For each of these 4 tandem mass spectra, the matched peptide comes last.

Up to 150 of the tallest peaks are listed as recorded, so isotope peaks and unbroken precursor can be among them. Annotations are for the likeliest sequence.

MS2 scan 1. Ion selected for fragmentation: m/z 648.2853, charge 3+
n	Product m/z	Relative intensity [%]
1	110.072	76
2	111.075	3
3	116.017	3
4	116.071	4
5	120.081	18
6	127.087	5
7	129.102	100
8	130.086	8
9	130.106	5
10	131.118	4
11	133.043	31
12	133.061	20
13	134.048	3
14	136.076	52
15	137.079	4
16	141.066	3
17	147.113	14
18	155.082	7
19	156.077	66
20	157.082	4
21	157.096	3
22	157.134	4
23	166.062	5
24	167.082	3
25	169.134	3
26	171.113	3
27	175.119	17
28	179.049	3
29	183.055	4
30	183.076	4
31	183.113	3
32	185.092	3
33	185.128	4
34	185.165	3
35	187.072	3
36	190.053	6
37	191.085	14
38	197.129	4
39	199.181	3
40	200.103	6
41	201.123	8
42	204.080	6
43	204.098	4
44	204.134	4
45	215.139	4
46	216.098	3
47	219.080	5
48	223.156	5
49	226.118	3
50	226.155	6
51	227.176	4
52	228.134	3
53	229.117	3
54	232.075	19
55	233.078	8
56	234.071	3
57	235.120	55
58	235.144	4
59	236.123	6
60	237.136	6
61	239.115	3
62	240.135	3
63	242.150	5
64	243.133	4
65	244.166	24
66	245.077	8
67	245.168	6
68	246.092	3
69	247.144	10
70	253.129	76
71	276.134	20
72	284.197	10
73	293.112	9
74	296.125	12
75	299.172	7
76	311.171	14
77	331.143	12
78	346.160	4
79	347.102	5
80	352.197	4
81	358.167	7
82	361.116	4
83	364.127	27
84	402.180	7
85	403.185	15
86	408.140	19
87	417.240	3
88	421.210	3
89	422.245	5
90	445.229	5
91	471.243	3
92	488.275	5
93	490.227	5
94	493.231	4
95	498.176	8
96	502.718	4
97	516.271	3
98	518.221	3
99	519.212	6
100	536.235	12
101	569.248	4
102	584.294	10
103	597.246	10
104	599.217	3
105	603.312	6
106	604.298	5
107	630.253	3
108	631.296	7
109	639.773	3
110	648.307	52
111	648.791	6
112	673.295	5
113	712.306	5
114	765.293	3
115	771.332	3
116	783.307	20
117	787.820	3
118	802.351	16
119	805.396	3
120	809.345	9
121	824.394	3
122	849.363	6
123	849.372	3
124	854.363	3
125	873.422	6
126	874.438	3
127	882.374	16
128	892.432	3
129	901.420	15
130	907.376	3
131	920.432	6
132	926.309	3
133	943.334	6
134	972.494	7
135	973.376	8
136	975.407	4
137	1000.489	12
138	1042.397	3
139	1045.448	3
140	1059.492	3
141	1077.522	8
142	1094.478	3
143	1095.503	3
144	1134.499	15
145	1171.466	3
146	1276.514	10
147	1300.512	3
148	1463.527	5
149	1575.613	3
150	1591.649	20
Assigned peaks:
- 156.08: y1+ +H
- 253.13: y2+ +P
- 352.20: y3+ +V
- 712.31: y6+ +NMD
- 849.36: y7+ +H
- 1134.50: y10+ +PST
- 421.21: b3+ +KYE
- 536.24: b4+ +D
- 809.35: b6+ +IC[Carbamidomethyl]
- 1094.48: b9+ +PST
- 673.30: b11++ +HN
- 1591.65: b13+ +MD
- 235.12: y2-H2O+
- 1276.51: y11-H2O+
- 518.22: b4-H2O+
- 519.21: b4-NH3+
- 787.82: b13-NH3++
- 361.12: int NMD
- 408.14: int YED
- 498.18: int HNMD
- 110.07: imm H
- 133.04: imm C(cam)
- 136.08: imm Y
- 111.08: imm H 13C
- 134.05: imm C(cam) 13C
- 137.08: imm Y 13C
- 157.08: y1+ 13C
- 236.12: y2-H2O+ 13C
Sequences that fit: {"KYEDIC[Carbamidomethyl]PSTHNMDVPH": "99%"}
Modifications: carbamidomethylation on C6
Precursor error: -0.4 ppm
Bond coverage: 9 of 15
Protein match: Eukaryotic translation initiation factor 5A (eIF-5A, P62925)
Protein positions: 70-85
Measured neutral mass: 1941.834 Da
Termini: one end was not made by the enzyme

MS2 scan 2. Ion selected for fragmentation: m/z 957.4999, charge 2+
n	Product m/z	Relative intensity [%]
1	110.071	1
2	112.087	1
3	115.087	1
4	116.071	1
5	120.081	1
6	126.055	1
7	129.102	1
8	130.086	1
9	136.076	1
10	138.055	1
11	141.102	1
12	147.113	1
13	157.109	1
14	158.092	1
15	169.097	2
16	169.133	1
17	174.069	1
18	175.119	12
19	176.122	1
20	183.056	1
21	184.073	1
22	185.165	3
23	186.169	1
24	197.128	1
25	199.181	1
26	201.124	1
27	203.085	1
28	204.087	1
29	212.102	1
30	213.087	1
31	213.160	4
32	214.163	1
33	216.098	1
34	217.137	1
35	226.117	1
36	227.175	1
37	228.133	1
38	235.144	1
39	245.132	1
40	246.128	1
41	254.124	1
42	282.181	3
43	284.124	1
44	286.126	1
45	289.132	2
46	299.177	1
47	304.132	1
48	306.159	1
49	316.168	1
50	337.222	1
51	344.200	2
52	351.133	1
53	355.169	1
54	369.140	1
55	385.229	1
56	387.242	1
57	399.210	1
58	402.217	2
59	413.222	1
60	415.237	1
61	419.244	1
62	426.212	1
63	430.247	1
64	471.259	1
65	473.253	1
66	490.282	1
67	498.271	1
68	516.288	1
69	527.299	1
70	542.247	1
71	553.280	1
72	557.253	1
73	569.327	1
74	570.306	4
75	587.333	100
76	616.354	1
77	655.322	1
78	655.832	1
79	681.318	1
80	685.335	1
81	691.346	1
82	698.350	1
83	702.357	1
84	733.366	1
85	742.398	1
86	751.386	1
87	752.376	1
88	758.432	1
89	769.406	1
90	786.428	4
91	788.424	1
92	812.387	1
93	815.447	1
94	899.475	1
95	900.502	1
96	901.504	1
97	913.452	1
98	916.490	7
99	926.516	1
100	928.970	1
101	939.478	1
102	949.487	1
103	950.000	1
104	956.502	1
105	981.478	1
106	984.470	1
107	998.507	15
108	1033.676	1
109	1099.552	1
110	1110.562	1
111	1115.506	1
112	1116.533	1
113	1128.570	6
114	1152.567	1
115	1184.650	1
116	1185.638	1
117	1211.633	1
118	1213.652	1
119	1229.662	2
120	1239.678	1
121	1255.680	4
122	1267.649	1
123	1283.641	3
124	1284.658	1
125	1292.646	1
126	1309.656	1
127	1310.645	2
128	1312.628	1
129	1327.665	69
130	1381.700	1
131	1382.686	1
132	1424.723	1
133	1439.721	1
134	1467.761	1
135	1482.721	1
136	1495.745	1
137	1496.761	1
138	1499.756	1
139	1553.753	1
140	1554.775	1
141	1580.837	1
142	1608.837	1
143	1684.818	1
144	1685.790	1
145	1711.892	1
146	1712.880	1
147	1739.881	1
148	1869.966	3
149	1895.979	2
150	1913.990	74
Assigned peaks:
- 175.12: y1+ +R
- 306.16: y2+ +M
- 419.24: y3+ +L
- 490.28: y4+ +A
- 587.33: y5+ +P
- 702.36: y6+ +D
- 815.45: y7+ +L
- 916.49: y8+ +T
- 1128.57: y10+ +PD
- 1499.76: y13+ +TNR
- 213.16: b2+ +VL
- 344.20: b3+ +M
- 415.24: b4+ +A
- 516.29: b5+ +T
- 786.43: b7+ +NR
- 998.51: b9+ +PD
- 1099.55: b10+ +T
- 1327.67: b12+ +LD
- 1424.72: b13+ +P
- 1495.75: b14+ +A
- 1608.84: b15+ +L
- 1739.88: b16+ +M
- 157.11: y1-H2O+
- 158.09: y1-NH3+
- 289.13: y2-NH3+
- 402.22: y3-NH3+
- 473.25: y4-NH3+
- 570.31: y5-NH3+
- 685.34: y6-NH3+
- 1110.56: y10-H2O+
- 1267.65: y11-NH3+
- 691.35: y12-NH3++
- 1684.82: y15-NH3+
- 498.27: b5-H2O+
- 769.41: b7-NH3+
- 981.48: b9-NH3+
- 1309.66: b12-H2O+
- 1310.65: b12-NH3+
- 185.17: a2+
- 387.24: a4+
- 758.43: a7+
- 1467.76: a14+
- 1580.84: a15+
- 1711.89: a16+
- 1913.99: prec+
- 141.10: int PA-CO
- 169.10: int PA
- 203.09: int MA
- 213.09: int PD
- 216.10: int TN
- 217.14: int LM-CO
- 245.13: int LM
- 282.18: int PAL
- 284.12: int DPA
- 304.13: int MAT
- 316.17: int LMA
- 413.22: int PALM
- 542.25: int PDTLD
- 112.09: imm R-NH3
- 176.12: y1+ 13C
- 186.17: a2+ 13C
- 214.16: b2+ 13C
- 1496.76: b14+ 13C
Sequences that fit: {"VLMATNRPDTLDPALMR": "99%"}
Modifications: none
Precursor error: -0.5 ppm
Bond coverage: 13 of 16
Measured neutral mass: 1912.985 Da

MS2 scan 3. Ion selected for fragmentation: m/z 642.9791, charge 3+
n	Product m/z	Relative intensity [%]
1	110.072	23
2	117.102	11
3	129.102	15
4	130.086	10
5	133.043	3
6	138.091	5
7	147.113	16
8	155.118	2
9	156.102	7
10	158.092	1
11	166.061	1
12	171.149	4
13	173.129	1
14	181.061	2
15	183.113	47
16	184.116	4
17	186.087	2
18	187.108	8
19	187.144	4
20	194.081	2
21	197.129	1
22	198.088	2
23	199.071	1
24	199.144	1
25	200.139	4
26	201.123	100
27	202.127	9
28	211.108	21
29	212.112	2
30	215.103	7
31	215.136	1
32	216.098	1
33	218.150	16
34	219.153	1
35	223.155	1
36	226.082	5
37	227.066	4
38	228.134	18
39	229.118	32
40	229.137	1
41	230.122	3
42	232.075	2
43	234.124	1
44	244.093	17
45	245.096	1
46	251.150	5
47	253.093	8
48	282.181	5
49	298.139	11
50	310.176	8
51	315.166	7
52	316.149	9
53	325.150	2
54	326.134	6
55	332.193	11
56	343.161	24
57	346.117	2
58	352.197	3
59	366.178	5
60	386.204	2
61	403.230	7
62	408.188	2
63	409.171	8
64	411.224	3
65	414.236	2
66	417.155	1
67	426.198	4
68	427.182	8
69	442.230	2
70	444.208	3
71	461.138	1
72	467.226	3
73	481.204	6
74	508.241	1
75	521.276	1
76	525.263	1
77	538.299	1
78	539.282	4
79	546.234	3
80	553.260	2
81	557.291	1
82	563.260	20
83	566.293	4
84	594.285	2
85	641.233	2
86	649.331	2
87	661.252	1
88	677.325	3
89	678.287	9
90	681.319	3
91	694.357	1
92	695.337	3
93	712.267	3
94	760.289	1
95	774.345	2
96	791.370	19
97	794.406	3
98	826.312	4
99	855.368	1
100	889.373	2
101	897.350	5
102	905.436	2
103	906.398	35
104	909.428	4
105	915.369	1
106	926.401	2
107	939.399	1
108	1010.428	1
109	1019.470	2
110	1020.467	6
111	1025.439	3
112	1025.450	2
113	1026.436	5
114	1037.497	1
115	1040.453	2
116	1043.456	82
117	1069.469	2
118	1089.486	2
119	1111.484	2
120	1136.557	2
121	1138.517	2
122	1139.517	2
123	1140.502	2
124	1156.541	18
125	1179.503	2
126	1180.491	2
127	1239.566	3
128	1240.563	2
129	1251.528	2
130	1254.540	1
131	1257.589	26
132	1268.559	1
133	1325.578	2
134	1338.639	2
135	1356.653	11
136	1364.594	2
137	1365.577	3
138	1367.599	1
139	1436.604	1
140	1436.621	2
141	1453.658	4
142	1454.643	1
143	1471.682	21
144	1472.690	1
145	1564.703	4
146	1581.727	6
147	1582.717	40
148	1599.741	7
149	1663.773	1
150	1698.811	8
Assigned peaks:
- 147.11: y1+ +K
- 218.15: y2+ +A
- 332.19: y3+ +N
- 403.23: y4+ +A
- 563.26: y5+ +C[Carbamidomethyl]
- 678.29: y6+ +D
- 791.37: y7+ +L
- 906.40: y8+ +D
- 1043.46: y9+ +H
- 1156.54: y10+ +L
- 1257.59: y11+ +T
- 1356.65: y12+ +V
- 1471.68: y13+ +D
- 1599.74: y14+ +Q
- 1698.81: y15+ +V
- 229.12: b2+ +EV
- 1136.56: b10+
- 129.10: y1-H2O+
- 130.09: y1-NH3+
- 200.14: y2-H2O+
- 315.17: y3-NH3+
- 386.20: y4-NH3+
- 546.23: y5-NH3+
- 774.35: y7-NH3+
- 889.37: y8-NH3+
- 1025.45: y9-H2O+
- 1026.44: y9-NH3+
- 1139.52: y10-NH3+
- 1338.64: y12-H2O+
- 1581.73: y14-H2O+
- 1582.72: y14-NH3+
- 211.11: b2-H2O+
- 310.18: b3-H2O+
- 553.26: b5-H2O+
- 201.12: a2+
- 158.09: int AN-CO
- 171.15: int VV-CO
- 186.09: int AN
- 187.11: int DV-CO
- 199.14: int VV
- 215.10: int DV
- 216.10: int QD-CO
- 223.16: int LH-CO
- 228.13: int VQ
- 232.08: int C[Carbamidomethyl]A
- 244.09: int QD
- 251.15: int LH
- 253.09: int HD
- 298.14: int DVT-H2O
- 316.15: int DVT
- 343.16: int VQD
- 346.12: int C[Carbamidomethyl]AN
- 352.20: int TLH
- 366.18: int LHD
- 417.16: int C[Carbamidomethyl]ANA
- 442.23: int VVQD
- 444.21: int QDVT
- 467.23: int TLHD
- 481.20: int HDLD
- 110.07: imm H
- 133.04: imm C(cam)
- 202.13: a2+ 13C
- 212.11: b2-H2O+ 13C
- 219.15: y2+ 13C
- 229.14: int VQ 13C
- 230.12: b2+ 13C
- 245.10: int QD 13C
- 1472.69: y13+ 13C
Sequences that fit: {"EVVQDVTLHDLDC[Carbamidomethyl]ANAK": "99%"}
Modifications: carbamidomethylation on C13
Precursor error: +0.1 ppm
Bond coverage: 15 of 16
Measured neutral mass: 1925.915 Da

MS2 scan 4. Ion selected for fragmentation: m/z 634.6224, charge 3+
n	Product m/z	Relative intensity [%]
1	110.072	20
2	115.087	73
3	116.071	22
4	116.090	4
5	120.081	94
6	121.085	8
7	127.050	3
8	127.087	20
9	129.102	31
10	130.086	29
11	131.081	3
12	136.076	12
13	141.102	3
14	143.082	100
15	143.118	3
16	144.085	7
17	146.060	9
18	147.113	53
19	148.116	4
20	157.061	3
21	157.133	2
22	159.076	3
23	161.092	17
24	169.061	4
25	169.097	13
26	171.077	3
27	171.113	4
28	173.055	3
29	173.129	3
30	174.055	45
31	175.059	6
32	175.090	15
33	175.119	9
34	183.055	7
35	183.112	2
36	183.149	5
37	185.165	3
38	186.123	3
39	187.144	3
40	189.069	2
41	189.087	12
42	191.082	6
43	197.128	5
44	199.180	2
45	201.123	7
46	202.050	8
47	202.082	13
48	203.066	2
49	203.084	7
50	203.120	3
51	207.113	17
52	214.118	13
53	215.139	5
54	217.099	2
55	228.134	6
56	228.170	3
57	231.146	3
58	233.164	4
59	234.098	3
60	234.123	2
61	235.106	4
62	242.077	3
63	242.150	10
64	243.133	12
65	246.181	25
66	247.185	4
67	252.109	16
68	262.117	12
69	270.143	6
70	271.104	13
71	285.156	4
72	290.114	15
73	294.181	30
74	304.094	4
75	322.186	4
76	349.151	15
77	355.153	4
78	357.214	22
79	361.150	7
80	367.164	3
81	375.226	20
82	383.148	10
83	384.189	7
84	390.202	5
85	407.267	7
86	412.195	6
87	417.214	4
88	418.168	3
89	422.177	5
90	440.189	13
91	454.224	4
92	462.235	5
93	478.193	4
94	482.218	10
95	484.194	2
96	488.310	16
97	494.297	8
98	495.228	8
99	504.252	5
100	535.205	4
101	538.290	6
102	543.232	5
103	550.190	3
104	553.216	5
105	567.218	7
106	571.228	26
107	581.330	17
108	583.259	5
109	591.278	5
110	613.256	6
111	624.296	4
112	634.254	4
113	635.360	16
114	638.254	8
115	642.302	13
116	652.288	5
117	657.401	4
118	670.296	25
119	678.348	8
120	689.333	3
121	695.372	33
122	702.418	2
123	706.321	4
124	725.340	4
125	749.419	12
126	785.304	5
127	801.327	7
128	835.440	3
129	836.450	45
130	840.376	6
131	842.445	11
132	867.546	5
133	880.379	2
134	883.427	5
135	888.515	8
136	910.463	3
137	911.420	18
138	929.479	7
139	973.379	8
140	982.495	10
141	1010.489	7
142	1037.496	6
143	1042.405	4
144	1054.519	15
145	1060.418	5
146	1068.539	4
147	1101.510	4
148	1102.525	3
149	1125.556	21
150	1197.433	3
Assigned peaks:
- 147.11: y1+ +K
- 294.18: y2+ +F
- 407.27: y3+ +L
- 494.30: y4+ +S
- 581.33: y5+ +S
- 695.37: y6+ +N
- 842.45: y7+ +F
- 929.48: y8+ +S
- 1101.51: y10+ +GD
- 189.09: b2+ +ST
- 440.19: b5+ +GGH
- 571.23: b6+ +M
- 670.30: b7+ +V
- 973.38: b10+ +MGD
- 1060.42: b11+ +S
- 129.10: y1-H2O+
- 130.09: y1-NH3+
- 678.35: y6-NH3+
- 171.08: b2-H2O+
- 422.18: b5-H2O+
- 553.22: b6-H2O+
- 652.29: b7-H2O+
- 478.19: b10-H2O++
- 1042.41: b11-H2O+
- 161.09: a2+
- 412.20: a5+
- 543.23: a6+
- 642.30: a7+
- 252.11: int GGH
- 304.09: int MGD
- 349.15: int SFN
- 383.15: int GGHM
- 110.07: imm H
- 120.08: imm F
- 121.09: imm F 13C
- 148.12: y1+ 13C
Sequences that fit: {"STGGHMVMGDSFNSSLFK": "99%"}
Modifications: none
Precursor error: +0.3 ppm
Bond coverage: 13 of 17
Measured neutral mass: 1900.845 Da
Termini: one end was not made by the enzyme

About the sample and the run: Species listed for the study: Spodoptera frugiperda and Trichoplusia ni. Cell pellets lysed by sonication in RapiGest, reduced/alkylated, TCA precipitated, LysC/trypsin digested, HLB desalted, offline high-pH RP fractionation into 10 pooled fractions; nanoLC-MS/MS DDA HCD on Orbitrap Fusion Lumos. Digestion enzyme: trypsin. Note that fragments of known charge are reported as if singly charged.